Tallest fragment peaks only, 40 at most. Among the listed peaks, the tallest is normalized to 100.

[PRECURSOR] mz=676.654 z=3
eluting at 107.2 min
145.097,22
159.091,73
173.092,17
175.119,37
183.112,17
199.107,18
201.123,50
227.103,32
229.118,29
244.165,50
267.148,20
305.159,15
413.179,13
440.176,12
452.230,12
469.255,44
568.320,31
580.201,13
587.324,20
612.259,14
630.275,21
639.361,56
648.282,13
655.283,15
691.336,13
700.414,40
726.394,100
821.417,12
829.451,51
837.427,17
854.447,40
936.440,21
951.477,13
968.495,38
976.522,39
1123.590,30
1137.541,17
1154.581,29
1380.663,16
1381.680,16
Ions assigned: 175.119 [y1 +R], 469.255 [y3 +FF], 568.320 [y4 +V], 639.361 [y5 +A], 726.394 [y6 +S], 854.447 [y7 +Q], 968.495 [y8 +N], 1154.581 [y9 +W], 1380.663 [y11 +PE], 173.092 [b2 +TA], 648.282 [b7], 305.159 [y2-NH3], 452.230 [y3-NH3], 837.427 [y7-NH3], 951.477 [y8-NH3], 1137.541 [y9-NH3], 630.275 [b7-H2O], 145.097 [a2], 199.107 [int(PE-CO)], 227.103 [int(PE)], 413.179 [int(PEW)], 655.283 [int(PEWNQ)], 159.091 [W immonium]
Top hit: TASDTTAPEWNQSAVFFR
Confidence: confident
PTMs: none
Explained intensity: 61%
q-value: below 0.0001
Taxon: Mytilus edulis
Measured neutral mass: 2026.940 Da
Residues the ladder does not order: T1-A2, S3-A7, P8-E9

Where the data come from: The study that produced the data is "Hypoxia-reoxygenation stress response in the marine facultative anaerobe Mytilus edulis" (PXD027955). Sample origin: Mytilus edulis. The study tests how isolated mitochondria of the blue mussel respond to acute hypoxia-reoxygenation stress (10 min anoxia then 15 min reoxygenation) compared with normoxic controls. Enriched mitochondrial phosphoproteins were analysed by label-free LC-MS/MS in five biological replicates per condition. Recorded for this sample: material: digestive gland mitochondria; extract: phosphoprotein enrichment; treatment: hypoxia-reoxygenation (10 min anoxia, 15 min reoxygenation). Peptides were produced with trypsin as the protease. Source instrument: Q Exactive.